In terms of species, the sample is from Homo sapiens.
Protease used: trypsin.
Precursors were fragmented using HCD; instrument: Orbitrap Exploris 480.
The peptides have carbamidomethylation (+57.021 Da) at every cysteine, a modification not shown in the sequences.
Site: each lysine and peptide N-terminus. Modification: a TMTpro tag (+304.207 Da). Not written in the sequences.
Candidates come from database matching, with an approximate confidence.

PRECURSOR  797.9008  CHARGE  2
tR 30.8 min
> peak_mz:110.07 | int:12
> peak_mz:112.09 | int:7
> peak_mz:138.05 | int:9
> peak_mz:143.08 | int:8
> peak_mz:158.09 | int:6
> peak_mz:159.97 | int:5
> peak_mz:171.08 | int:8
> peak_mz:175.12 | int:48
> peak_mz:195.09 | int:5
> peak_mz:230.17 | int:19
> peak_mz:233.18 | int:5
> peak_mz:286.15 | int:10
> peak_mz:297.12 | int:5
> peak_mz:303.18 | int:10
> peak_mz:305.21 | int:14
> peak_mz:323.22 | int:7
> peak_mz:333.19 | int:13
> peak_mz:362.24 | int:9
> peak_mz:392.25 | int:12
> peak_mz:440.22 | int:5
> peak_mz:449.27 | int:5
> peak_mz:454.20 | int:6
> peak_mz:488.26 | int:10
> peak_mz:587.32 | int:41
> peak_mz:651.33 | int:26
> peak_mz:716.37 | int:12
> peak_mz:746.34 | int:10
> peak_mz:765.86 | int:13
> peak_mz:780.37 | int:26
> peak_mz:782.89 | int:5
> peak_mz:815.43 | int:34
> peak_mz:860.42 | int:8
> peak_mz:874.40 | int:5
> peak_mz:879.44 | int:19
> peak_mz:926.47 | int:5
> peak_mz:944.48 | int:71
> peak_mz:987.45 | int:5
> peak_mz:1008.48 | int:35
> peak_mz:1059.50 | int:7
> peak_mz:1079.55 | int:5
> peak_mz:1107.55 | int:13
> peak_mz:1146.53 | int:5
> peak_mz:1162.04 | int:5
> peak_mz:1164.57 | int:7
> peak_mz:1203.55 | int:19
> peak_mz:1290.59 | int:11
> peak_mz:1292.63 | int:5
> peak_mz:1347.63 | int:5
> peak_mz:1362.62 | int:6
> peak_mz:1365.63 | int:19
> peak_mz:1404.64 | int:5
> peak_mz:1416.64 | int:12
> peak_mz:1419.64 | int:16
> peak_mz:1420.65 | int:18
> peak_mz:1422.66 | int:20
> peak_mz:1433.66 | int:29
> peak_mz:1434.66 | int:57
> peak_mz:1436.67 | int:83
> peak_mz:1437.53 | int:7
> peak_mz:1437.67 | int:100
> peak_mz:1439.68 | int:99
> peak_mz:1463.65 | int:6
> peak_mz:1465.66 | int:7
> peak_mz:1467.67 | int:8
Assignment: SGSDEVQ[Deamidated]VGQQR, probability 99%
PTMs: deamidation on Q7
Formula: C58[13C]7H108N18[15N]2O26
Calculated monoisotopic mass: 1593.7919 Da
Explained intensity: 40%
Bonds covered: 11 of 11
From protein: Complement C3 (C3, P01024)
Location: 1571-1582
Precursor neutral mass: 1593.787 Da
Residues the ladder does not order: none
Fragment assignments: 175.12 -> y_1 | 303.18 -> y_2 | 488.26 -> y_4 | 587.32 -> y_5 | 716.37 -> y_6 | 815.43 -> y_7 | 944.48 -> y_8 | 1059.50 -> y_9 | 1146.53 -> y_10 | 1203.55 -> y_11 | 392.25 -> b_1 | 449.27 -> b_2 | 651.33 -> b_4 | 780.37 -> b_5 | 879.44 -> b_6 | 1008.48 -> b_7 | 1107.55 -> b_8 | 1164.57 -> b_9 | 1292.63 -> b_10 | 158.09 -> y_1-NH3 | 286.15 -> y_2-NH3 | 926.47 -> y_8-H2O | 1079.55 -> a_8 | 112.09 -> immonium R-NH3 | 305.21 -> whole tag